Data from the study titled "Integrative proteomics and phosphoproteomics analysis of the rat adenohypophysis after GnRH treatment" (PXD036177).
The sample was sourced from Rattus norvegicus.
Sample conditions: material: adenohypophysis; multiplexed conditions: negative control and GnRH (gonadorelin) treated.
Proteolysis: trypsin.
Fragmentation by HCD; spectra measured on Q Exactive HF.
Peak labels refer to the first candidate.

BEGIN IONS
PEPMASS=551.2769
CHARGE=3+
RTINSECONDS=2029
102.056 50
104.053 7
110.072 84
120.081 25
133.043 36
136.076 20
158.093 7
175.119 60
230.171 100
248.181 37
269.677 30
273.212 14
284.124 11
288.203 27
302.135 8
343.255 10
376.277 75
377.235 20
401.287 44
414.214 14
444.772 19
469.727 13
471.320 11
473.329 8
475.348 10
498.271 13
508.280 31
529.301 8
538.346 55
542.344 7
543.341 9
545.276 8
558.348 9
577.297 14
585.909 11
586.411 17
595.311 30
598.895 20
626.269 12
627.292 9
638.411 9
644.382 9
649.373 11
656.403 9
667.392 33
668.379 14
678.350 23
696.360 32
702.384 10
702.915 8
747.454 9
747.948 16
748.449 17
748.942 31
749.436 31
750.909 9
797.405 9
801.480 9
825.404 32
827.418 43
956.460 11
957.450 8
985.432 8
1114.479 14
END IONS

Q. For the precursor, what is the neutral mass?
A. 1650.809 Da, found by subtracting 1.00728 from the m/z and multiplying the difference by 3.

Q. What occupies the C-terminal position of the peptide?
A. The residue is arginine (R).

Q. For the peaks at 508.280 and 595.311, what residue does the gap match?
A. Observed 87.031, residue mass 87.032, matched to serine (S).

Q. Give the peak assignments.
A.
* 175.12 = y1 +R
* 288.20 = y2 +I
* 401.29 = y3 +L
* 538.35 = y4 +H
* 269.68 = y4^2
* 667.39 = y5 +E
* 827.42 = y6 +C(cam)
* 414.21 = y6^2
* 956.46 = y7 +E
* 377.24 = b1 +(tmt)-F
* 508.28 = b2 +M
* 595.31 = b3 +S
* 696.36 = b4 +T
* 825.40 = b5 +E
* 985.43 = b6 +C(cam)
* 1114.48 = b7 +E
* 626.27 = b8^2 +H
* 158.09 = y1-NH3
* 649.37 = y5-H2O
* 469.73 = y7-H2O^2
* 577.30 = b3-H2O
* 678.35 = b4-H2O
* 797.41 = a5
* 545.28 = parent-H2O^3
* 102.06 = immonium E
* 104.05 = immonium M
* 110.07 = immonium H
* 120.08 = immonium F
* 133.04 = immonium C(cam)
* 230.17 = cleaved tag

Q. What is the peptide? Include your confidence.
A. (tmt)-FMSTEC(cam)EHLIR - near certain

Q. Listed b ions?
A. b1, b2, b3, b4, b5, b6, b7 and b8.